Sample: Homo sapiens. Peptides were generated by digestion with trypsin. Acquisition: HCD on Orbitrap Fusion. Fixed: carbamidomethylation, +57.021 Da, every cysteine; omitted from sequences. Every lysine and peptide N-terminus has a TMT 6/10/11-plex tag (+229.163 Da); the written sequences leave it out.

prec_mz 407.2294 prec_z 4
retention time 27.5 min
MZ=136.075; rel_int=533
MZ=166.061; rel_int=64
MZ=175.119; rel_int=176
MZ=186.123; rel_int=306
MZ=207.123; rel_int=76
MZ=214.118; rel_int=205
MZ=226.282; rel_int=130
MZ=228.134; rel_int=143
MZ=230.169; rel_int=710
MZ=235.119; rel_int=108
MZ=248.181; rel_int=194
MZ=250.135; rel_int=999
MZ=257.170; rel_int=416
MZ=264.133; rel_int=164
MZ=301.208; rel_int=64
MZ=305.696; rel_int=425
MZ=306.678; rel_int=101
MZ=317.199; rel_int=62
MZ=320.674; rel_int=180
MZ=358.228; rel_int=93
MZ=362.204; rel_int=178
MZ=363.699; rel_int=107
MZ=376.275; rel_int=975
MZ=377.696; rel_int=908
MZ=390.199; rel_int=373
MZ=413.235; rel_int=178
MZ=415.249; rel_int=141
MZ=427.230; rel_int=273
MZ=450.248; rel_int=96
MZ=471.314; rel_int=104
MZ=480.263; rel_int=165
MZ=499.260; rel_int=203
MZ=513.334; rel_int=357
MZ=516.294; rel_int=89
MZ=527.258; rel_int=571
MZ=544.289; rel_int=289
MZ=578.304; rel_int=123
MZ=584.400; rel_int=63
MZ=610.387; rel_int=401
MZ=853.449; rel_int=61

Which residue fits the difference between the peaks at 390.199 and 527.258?
Here the gap is 137.059, a match for histidine (H) with its residue mass of 137.059.

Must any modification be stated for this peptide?
No, nothing to report.

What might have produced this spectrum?
* CHINVYPHK (firm, 99%)

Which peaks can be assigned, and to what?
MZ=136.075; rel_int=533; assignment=immonium Y
MZ=166.061; rel_int=64; assignment=?
MZ=175.119; rel_int=176; assignment=?
MZ=186.123; rel_int=306; assignment=internal NV-CO
MZ=207.123; rel_int=76; assignment=internal PH-CO
MZ=214.118; rel_int=205; assignment=internal NV
MZ=226.282; rel_int=130; assignment=?
MZ=228.134; rel_int=143; assignment=internal IN
MZ=230.169; rel_int=710; assignment=tag ion
MZ=235.119; rel_int=108; assignment=internal PH
MZ=248.181; rel_int=194; assignment=?
MZ=250.135; rel_int=999; assignment=?
MZ=257.170; rel_int=416; assignment=y2^2+
MZ=264.133; rel_int=164; assignment=b2^2+
MZ=301.208; rel_int=64; assignment=?
MZ=305.696; rel_int=425; assignment=y3^2+
MZ=306.678; rel_int=101; assignment=?
MZ=317.199; rel_int=62; assignment=?
MZ=320.674; rel_int=180; assignment=b3^2+
MZ=358.228; rel_int=93; assignment=?
MZ=362.204; rel_int=178; assignment=a1
MZ=363.699; rel_int=107; assignment=?
MZ=376.275; rel_int=975; assignment=y1
MZ=377.696; rel_int=908; assignment=b4^2+
MZ=390.199; rel_int=373; assignment=b1
MZ=413.235; rel_int=178; assignment=?
MZ=415.249; rel_int=141; assignment=?
MZ=427.230; rel_int=273; assignment=b5^2+
MZ=450.248; rel_int=96; assignment=?
MZ=471.314; rel_int=104; assignment=?
MZ=480.263; rel_int=165; assignment=?
MZ=499.260; rel_int=203; assignment=a2
MZ=513.334; rel_int=357; assignment=y2
MZ=516.294; rel_int=89; assignment=?
MZ=527.258; rel_int=571; assignment=b2
MZ=544.289; rel_int=289; assignment=?
MZ=578.304; rel_int=123; assignment=?
MZ=584.400; rel_int=63; assignment=?
MZ=610.387; rel_int=401; assignment=y3
MZ=853.449; rel_int=61; assignment=b5

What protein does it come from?
Zinc finger CCHC domain-containing protein 24 (ZCCHC24, Q8N2G6), residues 195 to 203.

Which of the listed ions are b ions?
b1, b2, b3, b4 and b5.